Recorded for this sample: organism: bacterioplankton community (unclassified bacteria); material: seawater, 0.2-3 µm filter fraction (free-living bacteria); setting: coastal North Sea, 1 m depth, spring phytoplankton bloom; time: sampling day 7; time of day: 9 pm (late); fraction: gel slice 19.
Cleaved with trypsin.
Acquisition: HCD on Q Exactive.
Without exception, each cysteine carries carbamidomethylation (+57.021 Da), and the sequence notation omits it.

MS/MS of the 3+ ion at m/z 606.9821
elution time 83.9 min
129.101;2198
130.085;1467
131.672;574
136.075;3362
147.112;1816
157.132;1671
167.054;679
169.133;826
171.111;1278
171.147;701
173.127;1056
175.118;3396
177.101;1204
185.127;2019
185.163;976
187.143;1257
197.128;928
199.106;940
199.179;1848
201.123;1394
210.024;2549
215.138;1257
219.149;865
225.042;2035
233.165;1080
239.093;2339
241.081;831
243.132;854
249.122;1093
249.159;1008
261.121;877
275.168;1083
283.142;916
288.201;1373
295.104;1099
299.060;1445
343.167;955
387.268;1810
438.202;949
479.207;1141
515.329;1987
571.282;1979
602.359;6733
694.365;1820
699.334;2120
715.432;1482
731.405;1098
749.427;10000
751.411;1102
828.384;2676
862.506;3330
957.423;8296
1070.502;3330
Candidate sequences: {"GERVEQEEIFSQVLR": "99%"}
Chemical formula: C78H127N23O27; Calculated monoisotopic mass: 1817.9272 Da; Mass error: -1.5 ppm; Observed mass: 1817.924 Da; Order not fixed by the main ion series: G1-R3, V4-E5
Peaks accounted for: 175.118 is y1, 215.138 is internal-EI-CO, 243.132 is internal-EI, 288.201 is y2, 343.167 is b3, 387.268 is y3, 479.207 is b8 2+, 515.329 is y4, 571.282 is b5, 602.359 is y5, 699.334 is b6, 731.405 is y6-H2O, 749.427 is y6, 828.384 is b7, 862.506 is y7, 957.423 is b8, 1070.502 is b9